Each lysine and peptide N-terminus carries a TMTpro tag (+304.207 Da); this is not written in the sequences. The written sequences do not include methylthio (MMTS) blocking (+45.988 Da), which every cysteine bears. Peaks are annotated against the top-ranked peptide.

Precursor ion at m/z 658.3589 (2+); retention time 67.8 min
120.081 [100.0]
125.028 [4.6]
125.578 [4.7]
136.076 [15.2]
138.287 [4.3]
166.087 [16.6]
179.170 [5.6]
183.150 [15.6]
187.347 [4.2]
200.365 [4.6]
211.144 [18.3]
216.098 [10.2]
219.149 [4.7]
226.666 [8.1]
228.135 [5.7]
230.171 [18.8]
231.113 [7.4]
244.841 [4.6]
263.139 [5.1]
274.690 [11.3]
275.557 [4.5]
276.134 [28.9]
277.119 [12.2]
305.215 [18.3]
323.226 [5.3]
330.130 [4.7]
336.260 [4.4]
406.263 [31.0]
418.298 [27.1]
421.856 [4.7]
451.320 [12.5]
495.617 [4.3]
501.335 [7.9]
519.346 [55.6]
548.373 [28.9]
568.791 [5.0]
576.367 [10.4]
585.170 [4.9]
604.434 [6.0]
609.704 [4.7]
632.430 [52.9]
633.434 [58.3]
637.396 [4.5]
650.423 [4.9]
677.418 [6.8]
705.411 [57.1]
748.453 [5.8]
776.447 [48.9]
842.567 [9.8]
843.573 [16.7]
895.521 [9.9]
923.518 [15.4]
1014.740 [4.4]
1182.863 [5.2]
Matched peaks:
166.087 → y1
418.298 → b1
519.346 → b2
576.367 → b3
705.411 → b4
776.447 → b5
923.518 → b6
276.134 → y2-H2O
277.119 → y2-NH3
501.335 → b2-H2O
548.373 → a3
677.418 → a4
748.453 → a5
895.521 → a6
228.135 → int. VQ
120.081 → immonium F
305.215 → tag ion
Matches: {"ITGEAFVQF": "firm"}
Modified residues: only the fixed ones | Monoisotopic mass: 1314.7144 Da | Matched intensity: 53% | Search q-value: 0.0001 | Protein: Heterogeneous nuclear ribonucleoprotein F (HNRNPF, P52597) | Residues: 151-159 | Taxon: Homo sapiens | Order not shown by the fragments: V7-Q8

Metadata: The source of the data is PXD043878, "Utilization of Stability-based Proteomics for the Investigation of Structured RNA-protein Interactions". Organism: Homo sapiens. Sample details: strain: LNCaP; material: nuclear lysate. Protease: trypsin. Fragmentation: HCD; instrument: Orbitrap Exploris 480.